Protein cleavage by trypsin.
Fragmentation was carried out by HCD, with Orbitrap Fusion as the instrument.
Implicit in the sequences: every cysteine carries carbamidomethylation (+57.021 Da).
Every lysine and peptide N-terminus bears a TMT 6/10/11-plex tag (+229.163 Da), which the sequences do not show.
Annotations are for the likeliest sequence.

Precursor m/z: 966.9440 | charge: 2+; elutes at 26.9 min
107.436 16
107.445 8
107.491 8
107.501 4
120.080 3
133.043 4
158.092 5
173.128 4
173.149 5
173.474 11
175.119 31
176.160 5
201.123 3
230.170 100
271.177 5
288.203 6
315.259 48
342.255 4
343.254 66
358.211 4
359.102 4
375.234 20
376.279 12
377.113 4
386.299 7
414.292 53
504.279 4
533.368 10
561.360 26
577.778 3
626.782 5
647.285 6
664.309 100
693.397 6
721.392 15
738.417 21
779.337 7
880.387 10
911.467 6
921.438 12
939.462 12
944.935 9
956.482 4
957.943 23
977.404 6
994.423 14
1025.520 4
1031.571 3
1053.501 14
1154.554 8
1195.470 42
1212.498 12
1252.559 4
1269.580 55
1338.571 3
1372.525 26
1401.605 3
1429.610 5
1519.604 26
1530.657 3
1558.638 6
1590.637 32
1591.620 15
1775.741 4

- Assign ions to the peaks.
  120.080 Imm-F, 133.043 Imm-C(cam), 158.092 y1-NH3, 173.128 int. SL-CO, 175.119 y1, 201.123 int. SL, 230.170 intact tag, 271.177 y2-NH3, 288.203 y2, 315.259 a1, 343.254 b1, 358.211 y3-NH3, 359.102 int. TDC-H2O, 375.234 y3, 377.113 int. TDC, 386.299 a2, 414.292 b2, 504.279 y4, 533.368 a3, 561.360 b3, 647.285 y5-NH3, 664.309 y5, 693.397 a4, 721.392 b4, 779.337 y6, 880.387 y7, 911.467 a5, 939.462 b5, 957.943 p-H2O²⁺, 977.404 y8-NH3, 994.423 y8, 1053.501 b6, 1154.554 b7, 1195.470 y9-NH3, 1212.498 y9, 1252.559 b8-NH3, 1269.580 b8, 1372.525 y10, 1429.610 b9, 1519.604 y11, 1590.637 y12

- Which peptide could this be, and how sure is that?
  IAFCW[Dioxidation]NTDCESLR
Estimated confidence: 90%

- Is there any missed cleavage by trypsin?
  The peptide contains none.

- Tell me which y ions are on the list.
  y1, y2, y3, y4, y5, y6, y7, y8, y9, y10, y11 and y12.

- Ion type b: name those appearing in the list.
  b1, b2, b3, b4, b5, b6, b7, b8 and b9.

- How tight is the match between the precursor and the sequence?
  Against the calculated m/z of 966.9427, the error is +1.3 ppm.